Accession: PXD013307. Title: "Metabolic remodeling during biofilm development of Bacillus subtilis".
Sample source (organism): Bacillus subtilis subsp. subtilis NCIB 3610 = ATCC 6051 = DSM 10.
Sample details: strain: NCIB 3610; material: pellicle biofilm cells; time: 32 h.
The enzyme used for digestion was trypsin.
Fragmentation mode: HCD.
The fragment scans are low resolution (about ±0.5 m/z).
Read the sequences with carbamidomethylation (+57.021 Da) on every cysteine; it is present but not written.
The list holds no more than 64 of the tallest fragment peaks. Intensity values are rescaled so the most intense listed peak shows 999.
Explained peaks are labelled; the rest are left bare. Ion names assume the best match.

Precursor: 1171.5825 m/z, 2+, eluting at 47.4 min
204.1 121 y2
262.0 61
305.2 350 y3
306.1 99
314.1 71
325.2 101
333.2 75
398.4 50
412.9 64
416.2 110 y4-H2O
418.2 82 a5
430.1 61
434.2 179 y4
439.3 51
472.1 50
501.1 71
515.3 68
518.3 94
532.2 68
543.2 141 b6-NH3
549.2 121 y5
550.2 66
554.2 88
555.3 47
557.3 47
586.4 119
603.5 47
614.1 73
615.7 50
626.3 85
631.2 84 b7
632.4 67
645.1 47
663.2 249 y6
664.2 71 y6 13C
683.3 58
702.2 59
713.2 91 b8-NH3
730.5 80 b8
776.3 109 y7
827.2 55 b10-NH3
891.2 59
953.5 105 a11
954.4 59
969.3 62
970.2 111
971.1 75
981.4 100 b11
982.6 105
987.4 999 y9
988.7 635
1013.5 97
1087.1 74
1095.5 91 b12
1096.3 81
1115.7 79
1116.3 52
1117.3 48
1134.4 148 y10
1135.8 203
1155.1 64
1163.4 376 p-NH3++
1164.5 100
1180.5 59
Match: IGFGANAVGGHNLFPNLNDETGK [very high]
Error: +2.3 ppm
Share of listed intensity explained: 49%
Backbone bonds with an ion: 12 of 22
Precursor neutral mass: 2341.150 Da